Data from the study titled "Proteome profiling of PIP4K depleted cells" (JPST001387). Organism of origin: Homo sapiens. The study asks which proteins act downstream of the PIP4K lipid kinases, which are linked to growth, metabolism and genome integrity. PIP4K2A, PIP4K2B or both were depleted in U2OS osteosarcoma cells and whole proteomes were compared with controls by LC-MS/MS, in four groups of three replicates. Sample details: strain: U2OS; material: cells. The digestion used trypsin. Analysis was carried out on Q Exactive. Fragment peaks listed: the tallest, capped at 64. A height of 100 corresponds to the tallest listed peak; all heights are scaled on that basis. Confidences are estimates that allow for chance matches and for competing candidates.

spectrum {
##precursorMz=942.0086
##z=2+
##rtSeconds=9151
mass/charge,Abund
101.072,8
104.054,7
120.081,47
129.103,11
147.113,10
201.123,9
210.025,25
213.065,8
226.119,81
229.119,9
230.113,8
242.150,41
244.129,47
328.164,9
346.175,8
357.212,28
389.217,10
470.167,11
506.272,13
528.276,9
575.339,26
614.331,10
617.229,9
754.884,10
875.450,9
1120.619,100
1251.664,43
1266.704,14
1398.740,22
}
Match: GSVLQFMPFTTVSELVK - 0.90
Mods: none; Formula: C87H139N19O25S; Theoretical neutral mass: 1881.9910 Da; Share of listed intensity explained: 81%; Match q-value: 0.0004; Protein: Mediator of RNA polymerase II transcription subunit 24 (MED24, O75448); Position in protein: 941-957; Taxon: Homo sapiens
Fragment annotation: 101.072: imm Q | 104.054: imm M | 120.081: imm F | 129.103: y1-H2O | 147.113: y1 | 201.123: internal TV | 226.119: b3-H2O | 242.150: internal LQ | 244.129: b3 | 328.164: internal PFT-H2O | 346.175: internal PFT | 357.212: b4 | 389.217: internal LQF | 575.339: y5 | 614.331: b6-H2O | 1120.619: y10 | 1251.664: y11 | 1398.740: y12